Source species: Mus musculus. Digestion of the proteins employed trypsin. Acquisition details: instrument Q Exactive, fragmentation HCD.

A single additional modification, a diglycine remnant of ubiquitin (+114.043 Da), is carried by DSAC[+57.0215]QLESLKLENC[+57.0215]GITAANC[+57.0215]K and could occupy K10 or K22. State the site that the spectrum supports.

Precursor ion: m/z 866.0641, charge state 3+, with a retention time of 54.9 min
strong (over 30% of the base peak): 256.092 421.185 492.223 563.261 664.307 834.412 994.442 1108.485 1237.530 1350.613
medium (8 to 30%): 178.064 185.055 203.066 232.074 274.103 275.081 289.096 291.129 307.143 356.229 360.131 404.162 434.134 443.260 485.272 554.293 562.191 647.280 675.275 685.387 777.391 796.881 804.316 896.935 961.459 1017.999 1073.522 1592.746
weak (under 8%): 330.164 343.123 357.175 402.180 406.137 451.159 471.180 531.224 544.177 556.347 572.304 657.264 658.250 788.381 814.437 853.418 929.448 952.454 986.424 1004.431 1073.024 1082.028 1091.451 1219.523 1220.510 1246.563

The modification is located at K10, i.e. DSAC[+57.0215]QLESLK[+114.0429]LENC[+57.0215]GITAANC[+57.0215]K. Localization to K10 is in line with y4 at 492.223, y6 at 664.307 and y8 at 834.412; localization to K22 is not.

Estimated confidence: very high, 99%
Interpreted peaks: 185.055 -> b2-H2O, 203.066 -> b2, 232.074 -> internal-AC[+57.0215], 256.092 -> b3-H2O, 274.103 -> b3, 275.081 -> internal-NC[+57.0215], 289.096 -> internal-C[+57.0215]Q, 307.143 -> y2, 330.164 -> internal-LES, 356.229 -> internal-LK[+114.0429], 357.175 -> internal-LEN, 360.131 -> internal-AC[+57.0215]Q, 402.180 -> internal-C[+57.0215]QL, 404.162 -> y3-NH3, 406.137 -> a4, 421.185 -> y3, 434.134 -> b4, 443.260 -> internal-SLK[+114.0429], 485.272 -> internal-K[+114.0429]LE, 492.223 -> y4, 531.224 -> internal-C[+57.0215]QLE, 544.177 -> b5-H2O, 556.347 -> internal-SLK[+114.0429]L, 562.191 -> b5, 563.261 -> y5, 572.304 -> internal-ESLK[+114.0429], 647.280 -> y6-NH3, 657.264 -> b6-H2O, 658.250 -> b6-NH3, 664.307 -> y6, 675.275 -> b6, 777.391 -> y7, 796.881 -> y13++, 804.316 -> b7, 834.412 -> y8, 853.418 -> y14++, 896.935 -> y15++, 952.454 -> y16-H2O++, 961.459 -> y16++, 986.424 -> b9-H2O, 994.442 -> y9, 1004.431 -> b9, 1017.999 -> y17++, 1073.024 -> y18-H2O++, 1073.522 -> y18-NH3++, 1082.028 -> y18++, 1091.451 -> y10-NH3, 1108.485 -> y10, 1219.523 -> y11-H2O, 1220.510 -> y11-NH3, 1237.530 -> y11, 1246.563 -> b10, 1350.613 -> y12, 1592.746 -> y13